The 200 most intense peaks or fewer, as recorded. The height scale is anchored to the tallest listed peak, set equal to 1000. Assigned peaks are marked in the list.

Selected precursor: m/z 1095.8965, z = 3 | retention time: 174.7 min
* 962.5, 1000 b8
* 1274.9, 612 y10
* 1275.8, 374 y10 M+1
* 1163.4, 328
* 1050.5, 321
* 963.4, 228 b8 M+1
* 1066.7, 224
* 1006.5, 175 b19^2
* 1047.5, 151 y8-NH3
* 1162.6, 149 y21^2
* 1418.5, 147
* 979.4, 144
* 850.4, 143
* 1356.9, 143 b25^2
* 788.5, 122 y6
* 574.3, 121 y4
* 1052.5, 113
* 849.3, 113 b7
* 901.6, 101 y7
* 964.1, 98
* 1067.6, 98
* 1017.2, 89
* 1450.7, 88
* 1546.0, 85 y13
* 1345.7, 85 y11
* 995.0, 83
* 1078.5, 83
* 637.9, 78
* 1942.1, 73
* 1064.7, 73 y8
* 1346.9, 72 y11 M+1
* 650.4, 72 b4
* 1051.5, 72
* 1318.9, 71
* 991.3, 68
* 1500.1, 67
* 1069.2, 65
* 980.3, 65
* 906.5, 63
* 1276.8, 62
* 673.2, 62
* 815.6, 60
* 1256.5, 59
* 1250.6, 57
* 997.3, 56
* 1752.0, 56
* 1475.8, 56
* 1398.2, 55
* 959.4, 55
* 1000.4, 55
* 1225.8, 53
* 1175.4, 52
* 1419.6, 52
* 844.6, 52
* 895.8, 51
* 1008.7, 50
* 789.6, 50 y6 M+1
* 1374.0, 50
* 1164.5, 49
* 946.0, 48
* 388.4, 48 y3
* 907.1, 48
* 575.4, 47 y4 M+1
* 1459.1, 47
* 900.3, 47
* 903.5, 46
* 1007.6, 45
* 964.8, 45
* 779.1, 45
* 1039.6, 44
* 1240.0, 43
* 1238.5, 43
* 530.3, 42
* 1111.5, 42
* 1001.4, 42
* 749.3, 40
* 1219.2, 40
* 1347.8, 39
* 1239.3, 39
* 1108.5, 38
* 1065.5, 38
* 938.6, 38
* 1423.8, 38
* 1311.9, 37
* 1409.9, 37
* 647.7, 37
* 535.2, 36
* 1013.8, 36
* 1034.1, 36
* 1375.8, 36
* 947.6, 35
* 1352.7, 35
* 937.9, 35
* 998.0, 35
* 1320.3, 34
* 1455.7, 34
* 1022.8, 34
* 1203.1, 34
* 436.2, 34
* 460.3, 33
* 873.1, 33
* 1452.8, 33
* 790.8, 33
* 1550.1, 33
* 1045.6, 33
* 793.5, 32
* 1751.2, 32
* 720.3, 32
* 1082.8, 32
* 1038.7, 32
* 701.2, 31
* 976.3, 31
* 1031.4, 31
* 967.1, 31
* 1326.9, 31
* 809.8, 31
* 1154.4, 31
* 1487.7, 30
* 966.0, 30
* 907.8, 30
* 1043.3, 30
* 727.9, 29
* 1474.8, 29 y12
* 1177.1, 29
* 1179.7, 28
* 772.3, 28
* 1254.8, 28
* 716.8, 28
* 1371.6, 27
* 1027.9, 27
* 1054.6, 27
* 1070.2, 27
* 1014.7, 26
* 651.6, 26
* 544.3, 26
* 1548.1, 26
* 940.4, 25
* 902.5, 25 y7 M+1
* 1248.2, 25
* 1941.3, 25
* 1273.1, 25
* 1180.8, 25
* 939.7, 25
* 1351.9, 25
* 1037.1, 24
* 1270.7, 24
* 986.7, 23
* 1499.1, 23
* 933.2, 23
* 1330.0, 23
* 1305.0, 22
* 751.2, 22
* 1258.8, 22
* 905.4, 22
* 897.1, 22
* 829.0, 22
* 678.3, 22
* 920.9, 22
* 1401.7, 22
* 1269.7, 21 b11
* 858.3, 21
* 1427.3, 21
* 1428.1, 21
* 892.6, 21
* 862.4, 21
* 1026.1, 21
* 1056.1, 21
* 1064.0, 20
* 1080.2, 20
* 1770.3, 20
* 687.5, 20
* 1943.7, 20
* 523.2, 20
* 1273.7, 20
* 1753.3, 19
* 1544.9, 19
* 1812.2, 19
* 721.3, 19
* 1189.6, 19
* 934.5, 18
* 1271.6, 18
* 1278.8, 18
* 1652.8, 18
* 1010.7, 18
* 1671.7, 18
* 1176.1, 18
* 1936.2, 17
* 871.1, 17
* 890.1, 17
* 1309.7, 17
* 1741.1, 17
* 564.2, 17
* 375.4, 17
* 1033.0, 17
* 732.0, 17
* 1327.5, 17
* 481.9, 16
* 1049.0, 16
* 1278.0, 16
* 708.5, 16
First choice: [TMT6plex]-SDSMAGALPPLGAVDEAEAPLYIDVWVNR (confidence 99%)
PTMs: a TMT 6/10/11-plex tag on the N-terminus
Formula: C144[13C]4H230N35[15N]O46S
Precursor mass error: +2.6 ppm
Backbone bonds with an ion: 13 of 28
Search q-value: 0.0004
Neutral mass: 3284.668 Da
Stretches of unproven order: S1-M4, A5-A7, P9-L11, G12-E16, P20-L21, D24-V25, V27-R29

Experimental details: The specimen is from Paratrimastix pyriformis. Conditions of this sample: material: cells; tmt channels: differential centrifugation subcellular fractions (LOPIT). Proteolysis: trypsin. The measurements used Orbitrap Fusion as the mass spectrometer and CID for fragmentation. Fragments were measured at unit resolution, so match them within 0.5 m/z.